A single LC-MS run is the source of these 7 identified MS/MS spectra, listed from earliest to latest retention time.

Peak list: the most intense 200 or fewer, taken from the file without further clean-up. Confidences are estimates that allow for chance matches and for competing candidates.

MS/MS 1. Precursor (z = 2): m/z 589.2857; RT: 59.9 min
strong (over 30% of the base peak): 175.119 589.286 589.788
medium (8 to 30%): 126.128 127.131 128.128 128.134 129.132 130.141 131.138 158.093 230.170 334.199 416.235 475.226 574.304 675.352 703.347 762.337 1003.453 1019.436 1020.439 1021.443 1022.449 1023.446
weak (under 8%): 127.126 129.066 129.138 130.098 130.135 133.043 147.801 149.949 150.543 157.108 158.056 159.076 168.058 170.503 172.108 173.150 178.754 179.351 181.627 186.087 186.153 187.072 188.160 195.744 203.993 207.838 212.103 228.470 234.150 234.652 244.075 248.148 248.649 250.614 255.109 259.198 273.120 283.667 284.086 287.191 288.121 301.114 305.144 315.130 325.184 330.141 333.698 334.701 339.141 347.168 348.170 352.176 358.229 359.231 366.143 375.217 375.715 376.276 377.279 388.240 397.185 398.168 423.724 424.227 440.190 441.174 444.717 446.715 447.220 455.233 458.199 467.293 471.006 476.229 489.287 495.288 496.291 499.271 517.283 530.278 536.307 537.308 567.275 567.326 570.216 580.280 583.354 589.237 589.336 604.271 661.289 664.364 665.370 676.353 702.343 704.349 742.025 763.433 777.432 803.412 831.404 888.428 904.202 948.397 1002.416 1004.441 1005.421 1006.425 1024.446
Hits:
1) [TMT6plex]-GETGEQGDR 99%
Fragment matches: 126.128 = reporter ion, 127.126 = reporter ion, 127.131 = reporter ion, 128.128 = reporter ion, 128.134 = reporter ion, 129.132 = reporter ion, 129.138 = reporter ion, 130.135 = reporter ion, 130.141 = reporter ion, 131.138 = reporter ion, 157.108 = y1-H2O, 158.093 = y1-NH3, 159.076 = internal-TG, 175.119 = y1, 186.087 = internal-QG, 187.072 = internal-GE, 230.170 = cleaved tag, 259.198 = a1, 273.120 = y2-NH3, 287.191 = b1, 288.121 = internal-ETG, 301.114 = internal-QGD, 315.130 = internal-GEQ, 330.141 = y3-NH3, 347.168 = y3, 348.170 = y3 13C, 388.240 = a2, 416.235 = b2, 458.199 = y4-NH3, 475.226 = y4, 476.229 = y4 13C, 489.287 = a3, 499.271 = b3-H2O, 517.283 = b3, 574.304 = b4, 580.280 = p-H2O^2, 589.286 = p^2, 589.788 = p^2 13C, 604.271 = y5, 661.289 = y6, 675.352 = a5, 676.353 = a5 13C, 703.347 = b5, 704.349 = b5 13C, 762.337 = y7, 803.412 = a6, 831.404 = b6, 888.428 = b7, 1003.453 = b8

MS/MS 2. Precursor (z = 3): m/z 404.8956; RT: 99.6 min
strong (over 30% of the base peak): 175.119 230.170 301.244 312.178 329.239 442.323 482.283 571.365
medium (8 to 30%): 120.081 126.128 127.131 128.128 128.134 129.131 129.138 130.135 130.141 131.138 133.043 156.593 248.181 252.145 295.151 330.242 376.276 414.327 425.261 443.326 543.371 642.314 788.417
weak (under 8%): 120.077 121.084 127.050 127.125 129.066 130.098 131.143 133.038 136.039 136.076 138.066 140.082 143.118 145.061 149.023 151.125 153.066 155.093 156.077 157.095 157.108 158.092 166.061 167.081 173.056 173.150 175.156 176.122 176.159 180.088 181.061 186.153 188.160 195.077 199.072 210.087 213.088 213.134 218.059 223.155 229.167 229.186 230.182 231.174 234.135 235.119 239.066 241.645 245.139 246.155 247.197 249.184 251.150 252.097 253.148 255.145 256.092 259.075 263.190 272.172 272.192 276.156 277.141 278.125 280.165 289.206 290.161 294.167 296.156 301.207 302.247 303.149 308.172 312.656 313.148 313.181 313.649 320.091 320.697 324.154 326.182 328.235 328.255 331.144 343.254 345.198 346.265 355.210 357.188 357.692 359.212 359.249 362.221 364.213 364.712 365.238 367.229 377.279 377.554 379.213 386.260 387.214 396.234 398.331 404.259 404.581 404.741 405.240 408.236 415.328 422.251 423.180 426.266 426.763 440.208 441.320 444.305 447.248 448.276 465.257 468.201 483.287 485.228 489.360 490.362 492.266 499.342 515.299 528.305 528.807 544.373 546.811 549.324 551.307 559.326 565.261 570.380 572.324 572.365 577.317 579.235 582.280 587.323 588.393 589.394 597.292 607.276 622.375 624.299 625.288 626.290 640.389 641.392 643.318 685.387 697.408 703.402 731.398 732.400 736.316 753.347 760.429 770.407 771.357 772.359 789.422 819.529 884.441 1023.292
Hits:
1) [TMT6plex]-VLEC[Carbamidomethyl]GIHR 99%
Fragment matches: 126.128 = reporter ion, 127.125 = reporter ion, 127.131 = reporter ion, 128.128 = reporter ion, 128.134 = reporter ion, 129.131 = reporter ion, 129.138 = reporter ion, 130.135 = reporter ion, 130.141 = reporter ion, 131.138 = reporter ion, 131.143 = reporter ion, 133.043 = Imm-C(cam), 156.593 = y2^2, 157.095 = y2^2 13C, 157.108 = y1-H2O, 158.092 = y1-NH3, 175.119 = y1, 176.122 = y1 13C, 213.134 = y3^2, 218.059 = internal-C[Carbamidomethyl]G, 223.155 = internal-IH-CO, 230.170 = cleaved tag, 231.174 = cleaved tag 13C, 241.645 = y4^2, 251.150 = internal-IH, 294.167 = y2-H2O, 295.151 = y2-NH3, 296.156 = y2-NH3 13C, 301.244 = a1, 302.247 = a1 13C, 308.172 = internal-GIH, 312.178 = y2, 313.148 = y5-NH3^2, 313.181 = y2 13C, 313.649 = y5-NH3^2 13C, 329.239 = b1, 330.242 = b1 13C, 331.144 = internal-C[Carbamidomethyl]GI, 408.236 = y3-NH3, 414.327 = a2, 415.328 = a2 13C, 425.261 = y3, 426.266 = y3 13C, 442.323 = b2, 443.326 = b2 13C, 465.257 = y4-NH3, 468.201 = internal-C[Carbamidomethyl]GIH, 482.283 = y4, 483.287 = y4 13C, 543.371 = a3, 544.373 = a3 13C, 571.365 = b3, 572.365 = b3 13C, 625.288 = y5-NH3, 626.290 = y5-NH3 13C, 642.314 = y5, 643.318 = y5 13C, 703.402 = a4, 731.398 = b4, 732.400 = b4 13C, 753.347 = y6-H2O, 770.407 = b5-H2O, 771.357 = y6, 772.359 = y6 13C, 788.417 = b5, 789.422 = b5 13C, 884.441 = y7

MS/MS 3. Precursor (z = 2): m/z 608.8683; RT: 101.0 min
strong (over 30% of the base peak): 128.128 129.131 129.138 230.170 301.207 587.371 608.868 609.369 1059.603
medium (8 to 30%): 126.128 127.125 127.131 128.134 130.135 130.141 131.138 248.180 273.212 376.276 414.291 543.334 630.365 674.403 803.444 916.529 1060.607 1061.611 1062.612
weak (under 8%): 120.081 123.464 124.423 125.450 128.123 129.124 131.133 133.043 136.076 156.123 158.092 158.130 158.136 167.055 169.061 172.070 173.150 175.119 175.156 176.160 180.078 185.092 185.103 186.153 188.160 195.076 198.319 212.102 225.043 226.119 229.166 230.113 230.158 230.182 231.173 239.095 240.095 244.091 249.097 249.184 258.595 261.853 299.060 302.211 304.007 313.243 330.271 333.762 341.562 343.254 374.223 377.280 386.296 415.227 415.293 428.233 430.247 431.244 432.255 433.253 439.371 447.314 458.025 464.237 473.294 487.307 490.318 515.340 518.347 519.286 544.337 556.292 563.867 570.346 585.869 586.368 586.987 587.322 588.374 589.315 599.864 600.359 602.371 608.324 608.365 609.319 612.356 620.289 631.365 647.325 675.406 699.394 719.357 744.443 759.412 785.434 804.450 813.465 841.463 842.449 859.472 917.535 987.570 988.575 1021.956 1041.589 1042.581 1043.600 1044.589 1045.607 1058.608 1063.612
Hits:
1) [TMT6plex]-AIESPNK[TMT6plex] 99%
Fragment matches: 126.128 = reporter ion, 127.125 = reporter ion, 127.131 = reporter ion, 128.123 = reporter ion, 128.128 = reporter ion, 128.134 = reporter ion, 129.124 = reporter ion, 129.131 = reporter ion, 129.138 = reporter ion, 130.135 = reporter ion, 130.141 = reporter ion, 131.133 = reporter ion, 131.138 = reporter ion, 185.092 = internal-SP, 212.102 = internal-PN, 230.170 = cleaved tag, 231.173 = cleaved tag 13C, 273.212 = a1, 301.207 = b1, 302.211 = b1 13C, 376.276 = y1, 377.280 = y1 13C, 386.296 = a2, 414.291 = b2, 415.293 = b2 13C, 473.294 = y2-NH3, 490.318 = y2, 515.340 = a3, 543.334 = b3, 544.337 = b3 13C, 570.346 = y3-NH3, 587.371 = y3, 588.374 = y3 13C, 599.864 = p-H2O^2, 600.359 = p-NH3^2, 602.371 = a4, 608.868 = p^2, 609.369 = p^2 13C, 612.356 = b4-H2O, 630.365 = b4, 631.365 = b4 13C, 674.403 = y4, 675.406 = y4 13C, 785.434 = y5-H2O, 803.444 = y5, 804.450 = y5 13C, 813.465 = a6, 841.463 = b6, 916.529 = y6, 917.535 = y6 13C

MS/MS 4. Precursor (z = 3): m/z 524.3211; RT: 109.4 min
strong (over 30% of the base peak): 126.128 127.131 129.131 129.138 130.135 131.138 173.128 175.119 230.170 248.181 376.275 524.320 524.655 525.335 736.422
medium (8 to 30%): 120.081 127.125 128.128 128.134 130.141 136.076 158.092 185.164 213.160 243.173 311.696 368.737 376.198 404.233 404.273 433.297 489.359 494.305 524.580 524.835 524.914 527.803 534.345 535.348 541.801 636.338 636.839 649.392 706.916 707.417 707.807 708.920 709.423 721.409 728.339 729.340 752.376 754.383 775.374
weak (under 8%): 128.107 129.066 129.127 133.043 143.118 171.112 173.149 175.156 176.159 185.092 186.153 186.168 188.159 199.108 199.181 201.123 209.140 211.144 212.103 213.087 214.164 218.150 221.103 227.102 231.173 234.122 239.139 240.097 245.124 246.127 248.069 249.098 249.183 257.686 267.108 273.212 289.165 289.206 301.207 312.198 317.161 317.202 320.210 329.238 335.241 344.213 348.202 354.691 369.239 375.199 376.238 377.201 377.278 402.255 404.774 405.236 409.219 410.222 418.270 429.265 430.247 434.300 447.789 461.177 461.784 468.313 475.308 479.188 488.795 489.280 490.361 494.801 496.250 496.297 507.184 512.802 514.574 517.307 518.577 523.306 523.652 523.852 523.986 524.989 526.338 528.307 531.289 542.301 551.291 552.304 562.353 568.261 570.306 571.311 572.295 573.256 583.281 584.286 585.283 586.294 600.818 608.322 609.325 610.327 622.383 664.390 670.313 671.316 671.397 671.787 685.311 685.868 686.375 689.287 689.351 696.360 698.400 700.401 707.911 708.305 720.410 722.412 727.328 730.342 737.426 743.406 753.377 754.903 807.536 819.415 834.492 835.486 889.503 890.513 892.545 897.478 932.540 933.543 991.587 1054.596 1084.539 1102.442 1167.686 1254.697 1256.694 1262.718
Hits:
1) [TMT6plex]-VRGPPVSC[Carbamidomethyl]IK[TMT6plex] 99%
Fragment matches: 126.128 = reporter ion, 127.125 = reporter ion, 127.131 = reporter ion, 128.128 = reporter ion, 128.134 = reporter ion, 129.127 = reporter ion, 129.131 = reporter ion, 129.138 = reporter ion, 130.135 = reporter ion, 130.141 = reporter ion, 131.138 = reporter ion, 133.043 = Imm-C(cam), 230.170 = cleaved tag, 231.173 = cleaved tag 13C, 243.173 = b2^2, 311.696 = b4-NH3^2, 312.198 = b4-NH3^2 13C, 320.210 = b4^2, 329.238 = b1, 368.737 = b5^2, 369.239 = b5^2 13C, 376.275 = y1, 377.278 = y1 13C, 418.270 = b6^2, 461.784 = b7^2, 468.313 = b2-NH3, 489.359 = y2, 490.361 = y2 13C, 524.320 = p^3, 524.655 = p^3 13C, 524.989 = p^3 13C2, 541.801 = b8^2, 542.301 = b8^2 13C, 622.383 = b4-NH3, 649.392 = y3, 736.422 = y4, 737.426 = y4 13C, 932.540 = y6, 933.543 = y6 13C

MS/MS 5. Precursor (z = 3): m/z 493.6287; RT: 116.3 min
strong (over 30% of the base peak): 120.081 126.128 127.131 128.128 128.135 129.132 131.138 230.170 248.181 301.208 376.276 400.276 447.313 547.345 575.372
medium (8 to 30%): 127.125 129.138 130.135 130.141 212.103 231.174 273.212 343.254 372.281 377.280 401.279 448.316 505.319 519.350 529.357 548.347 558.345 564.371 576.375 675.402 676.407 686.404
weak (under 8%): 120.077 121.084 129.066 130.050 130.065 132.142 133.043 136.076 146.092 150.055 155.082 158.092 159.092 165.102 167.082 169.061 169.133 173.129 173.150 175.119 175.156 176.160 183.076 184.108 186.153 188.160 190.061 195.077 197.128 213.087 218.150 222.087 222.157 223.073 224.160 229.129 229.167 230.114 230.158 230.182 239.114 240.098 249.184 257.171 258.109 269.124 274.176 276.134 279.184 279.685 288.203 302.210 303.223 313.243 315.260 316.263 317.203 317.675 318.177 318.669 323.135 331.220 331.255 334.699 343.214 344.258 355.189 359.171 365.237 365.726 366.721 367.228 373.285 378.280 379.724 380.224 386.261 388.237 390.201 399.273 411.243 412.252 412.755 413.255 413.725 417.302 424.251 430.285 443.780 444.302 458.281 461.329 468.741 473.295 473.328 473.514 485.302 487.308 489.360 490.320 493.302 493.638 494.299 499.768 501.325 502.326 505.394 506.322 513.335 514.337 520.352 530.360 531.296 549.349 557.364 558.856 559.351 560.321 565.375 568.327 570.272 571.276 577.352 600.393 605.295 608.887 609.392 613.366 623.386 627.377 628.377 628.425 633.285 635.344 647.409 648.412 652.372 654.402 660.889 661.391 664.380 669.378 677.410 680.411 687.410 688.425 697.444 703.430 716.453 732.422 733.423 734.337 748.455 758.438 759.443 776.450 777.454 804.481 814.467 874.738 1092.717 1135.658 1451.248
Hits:
1) [TMT6plex]-AVFQTQQAK[TMT6plex] 99%
Fragment matches: 120.081 = Imm-F, 121.084 = Imm-F 13C, 126.128 = reporter ion, 127.125 = reporter ion, 127.131 = reporter ion, 128.128 = reporter ion, 128.135 = reporter ion, 129.132 = reporter ion, 129.138 = reporter ion, 130.135 = reporter ion, 130.141 = reporter ion, 131.138 = reporter ion, 132.142 = reporter ion 13C, 212.103 = internal-QT-H2O, 224.160 = y2^2, 230.114 = internal-QT, 230.170 = cleaved tag, 231.174 = cleaved tag 13C, 273.212 = a1, 276.134 = internal-FQ, 301.208 = b1, 302.210 = b1 13C, 372.281 = a2, 373.285 = a2 13C, 376.276 = y1, 377.280 = y1 13C, 378.280 = y1 13C2, 400.276 = b2, 401.279 = b2 13C, 430.285 = y2-NH3, 447.313 = y2, 448.316 = y2 13C, 519.350 = a3, 520.352 = a3 13C, 531.296 = y7-H2O^2, 547.345 = b3, 548.347 = b3 13C, 549.349 = b3 13C2, 557.364 = y3-H2O, 558.345 = y3-NH3, 559.351 = y3-NH3 13C, 575.372 = y3, 576.375 = y3 13C, 647.409 = a4, 648.412 = a4 13C, 675.402 = b4, 676.407 = b4 13C, 677.410 = b4 13C2, 686.404 = y4-NH3, 687.410 = y4-NH3 13C, 703.430 = y4, 748.455 = a5, 758.438 = b5-H2O, 759.443 = b5-H2O 13C, 776.450 = b5, 777.454 = b5 13C, 804.481 = y5

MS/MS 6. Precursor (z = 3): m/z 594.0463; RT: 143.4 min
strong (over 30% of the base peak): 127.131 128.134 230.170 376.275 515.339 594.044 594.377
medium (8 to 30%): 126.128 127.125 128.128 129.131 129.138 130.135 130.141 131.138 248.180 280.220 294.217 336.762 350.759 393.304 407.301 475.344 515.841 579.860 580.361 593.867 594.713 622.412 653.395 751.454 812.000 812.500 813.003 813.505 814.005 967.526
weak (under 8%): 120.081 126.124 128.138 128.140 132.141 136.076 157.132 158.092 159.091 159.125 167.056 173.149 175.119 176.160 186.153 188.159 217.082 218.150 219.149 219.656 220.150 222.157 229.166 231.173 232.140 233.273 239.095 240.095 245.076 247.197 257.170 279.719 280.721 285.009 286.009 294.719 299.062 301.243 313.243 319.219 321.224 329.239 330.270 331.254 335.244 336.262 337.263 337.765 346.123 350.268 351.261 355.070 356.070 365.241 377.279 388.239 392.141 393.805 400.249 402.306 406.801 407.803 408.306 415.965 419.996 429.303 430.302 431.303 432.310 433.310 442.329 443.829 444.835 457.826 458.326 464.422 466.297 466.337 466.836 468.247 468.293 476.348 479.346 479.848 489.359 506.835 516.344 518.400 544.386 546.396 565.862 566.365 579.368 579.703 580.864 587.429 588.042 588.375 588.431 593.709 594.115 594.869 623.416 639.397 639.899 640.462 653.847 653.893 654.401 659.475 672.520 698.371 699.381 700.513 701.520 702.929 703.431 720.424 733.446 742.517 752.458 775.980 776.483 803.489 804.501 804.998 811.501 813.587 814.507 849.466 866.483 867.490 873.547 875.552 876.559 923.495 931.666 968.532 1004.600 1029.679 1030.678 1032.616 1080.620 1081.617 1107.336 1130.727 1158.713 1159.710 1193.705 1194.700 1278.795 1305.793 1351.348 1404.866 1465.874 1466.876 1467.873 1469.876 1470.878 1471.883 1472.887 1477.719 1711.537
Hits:
1) [TMT6plex]-K[TMT6plex]LITDEFVK[TMT6plex] 99%
Fragment matches: 120.081 = Imm-F, 126.124 = reporter ion, 126.128 = reporter ion, 127.125 = reporter ion, 127.131 = reporter ion, 128.128 = reporter ion, 128.134 = reporter ion, 128.138 = reporter ion, 128.140 = reporter ion, 129.131 = reporter ion, 129.138 = reporter ion, 130.135 = reporter ion, 130.141 = reporter ion, 131.138 = reporter ion, 132.141 = reporter ion 13C, 217.082 = internal-TD, 230.170 = cleaved tag, 231.173 = cleaved tag 13C, 245.076 = internal-DE, 294.217 = b1^2, 294.719 = b1^2 13C, 346.123 = internal-TDE, 350.759 = b2^2, 351.261 = b2^2 13C, 376.275 = y1, 377.279 = y1 13C, 407.301 = b3^2, 407.803 = b3^2 13C, 408.306 = b3^2 13C2, 457.826 = b4^2, 458.326 = b4^2 13C, 475.344 = y2, 476.348 = y2 13C, 515.339 = b5^2, 515.841 = b5^2 13C, 516.344 = b5^2 13C2, 579.860 = b6^2, 580.361 = b6^2 13C, 580.864 = b6^2 13C2, 587.429 = b1, 588.042 = p-H2O^3, 588.375 = p-H2O^3 13C, 588.431 = b1 13C, 594.044 = p^3, 594.377 = p^3 13C, 594.713 = p^3 13C2, 622.412 = y3, 623.416 = y3 13C, 653.395 = b7^2, 653.893 = b7^2 13C, 654.401 = b7^2 13C2, 672.520 = a2, 700.513 = b2, 701.520 = b2 13C, 702.929 = b8^2, 703.431 = b8^2 13C, 733.446 = y4-H2O, 751.454 = y4, 752.458 = y4 13C, 866.483 = y5, 867.490 = y5 13C, 967.526 = y6, 968.532 = y6 13C, 1029.679 = b5, 1030.678 = b5 13C, 1080.620 = y7, 1081.617 = y7 13C, 1158.713 = b6, 1159.710 = b6 13C, 1193.705 = y8, 1194.700 = y8 13C, 1305.793 = b7

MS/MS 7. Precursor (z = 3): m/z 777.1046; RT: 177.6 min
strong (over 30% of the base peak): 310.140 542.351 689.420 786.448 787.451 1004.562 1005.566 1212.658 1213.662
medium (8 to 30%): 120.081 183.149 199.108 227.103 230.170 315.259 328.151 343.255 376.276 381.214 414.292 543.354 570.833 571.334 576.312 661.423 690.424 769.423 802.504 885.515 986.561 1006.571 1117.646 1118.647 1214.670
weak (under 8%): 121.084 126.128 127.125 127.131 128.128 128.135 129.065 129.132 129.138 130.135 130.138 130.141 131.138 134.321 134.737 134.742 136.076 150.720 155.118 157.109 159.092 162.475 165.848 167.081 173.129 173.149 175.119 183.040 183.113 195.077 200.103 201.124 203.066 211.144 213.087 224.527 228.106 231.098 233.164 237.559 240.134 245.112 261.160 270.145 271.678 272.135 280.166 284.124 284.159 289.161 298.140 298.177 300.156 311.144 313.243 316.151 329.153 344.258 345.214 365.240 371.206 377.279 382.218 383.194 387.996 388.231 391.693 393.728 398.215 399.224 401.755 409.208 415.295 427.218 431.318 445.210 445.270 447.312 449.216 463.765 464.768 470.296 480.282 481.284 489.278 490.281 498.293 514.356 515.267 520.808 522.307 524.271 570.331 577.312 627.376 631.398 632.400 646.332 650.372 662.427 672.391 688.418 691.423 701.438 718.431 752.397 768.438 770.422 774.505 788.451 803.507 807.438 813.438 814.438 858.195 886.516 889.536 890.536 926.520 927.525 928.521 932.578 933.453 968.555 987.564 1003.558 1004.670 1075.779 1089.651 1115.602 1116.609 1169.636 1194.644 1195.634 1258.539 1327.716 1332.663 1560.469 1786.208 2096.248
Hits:
1) [TMT6plex]-IAQFLSDIPETVPLSTVNR 99%
Fragment matches: 120.081 = Imm-F, 121.084 = Imm-F 13C, 126.128 = reporter ion, 127.125 = reporter ion, 127.131 = reporter ion, 128.128 = reporter ion, 128.135 = reporter ion, 129.132 = reporter ion, 129.138 = reporter ion, 130.135 = reporter ion, 130.138 = reporter ion, 130.141 = reporter ion, 131.138 = reporter ion, 157.109 = y1-H2O, 173.129 = internal-LS-CO, 175.119 = y1, 183.113 = internal-LS-H2O, 183.149 = internal-IP-CO, 199.108 = internal-PE-CO, 200.103 = internal-AQ, 201.124 = internal-LS, 203.066 = internal-SD, 211.144 = internal-IP, 213.087 = internal-ET-H2O, 227.103 = internal-PE, 228.106 = internal-PE 13C, 230.170 = cleaved tag, 231.098 = internal-ET, 233.164 = internal-FL-CO, 261.160 = internal-FL, 272.135 = y2-NH3, 280.166 = internal-TVP-H2O, 289.161 = y2, 298.140 = internal-LSD-H2O, 298.177 = internal-TVP, 310.140 = internal-PET-H2O, 311.144 = internal-PET-H2O 13C, 315.259 = a1, 316.151 = internal-LSD, 328.151 = internal-PET, 329.153 = internal-PET 13C, 343.255 = b1, 344.258 = b1 13C, 371.206 = y3-NH3, 388.231 = y3, 393.728 = y7^2, 399.224 = internal-PLST, 414.292 = b2, 415.295 = b2 13C, 427.218 = internal-PETV, 489.278 = y4, 490.281 = y4 13C, 498.293 = internal-PLSTV, 514.356 = a3, 524.271 = internal-PETVP, 542.351 = b3, 543.354 = b3 13C, 576.312 = y5, 577.312 = y5 13C, 661.423 = a4, 662.427 = a4 13C, 672.391 = b4-NH3, 689.420 = b4, 690.424 = b4 13C, 691.423 = b4 13C2, 768.438 = y7-H2O, 769.423 = y7-NH3, 770.422 = y7-NH3 13C, 774.505 = a5, 786.448 = y7, 787.451 = y7 13C, 788.451 = y7 13C2, 802.504 = b5, 803.507 = b5 13C, 885.515 = y8, 886.516 = y8 13C, 889.536 = b6, 890.536 = b6 13C, 968.555 = y9-H2O, 986.561 = y9, 987.564 = y9 13C, 1004.562 = b7, 1005.566 = b7 13C, 1006.571 = b7 13C2, 1089.651 = a8, 1115.602 = y10, 1116.609 = y10 13C, 1117.646 = b8, 1118.647 = b8 13C, 1194.644 = y11-H2O, 1212.658 = y11, 1213.662 = y11 13C, 1214.670 = y11 13C2

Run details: Sample source (organism): Homo sapiens. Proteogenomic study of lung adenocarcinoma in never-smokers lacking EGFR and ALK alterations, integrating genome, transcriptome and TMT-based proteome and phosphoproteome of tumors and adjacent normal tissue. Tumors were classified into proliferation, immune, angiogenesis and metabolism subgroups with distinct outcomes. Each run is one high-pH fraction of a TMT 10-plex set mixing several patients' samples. Experimental condition: material: lung tissue; clinical group: never-smoker lung adenocarcinoma without EGFR or ALK alteration; extract: tryptic peptides, high-pH reversed-phase fraction, global proteome; fraction: 17. The peptides come from proteins digested with trypsin. Measured on Q Exactive (HCD).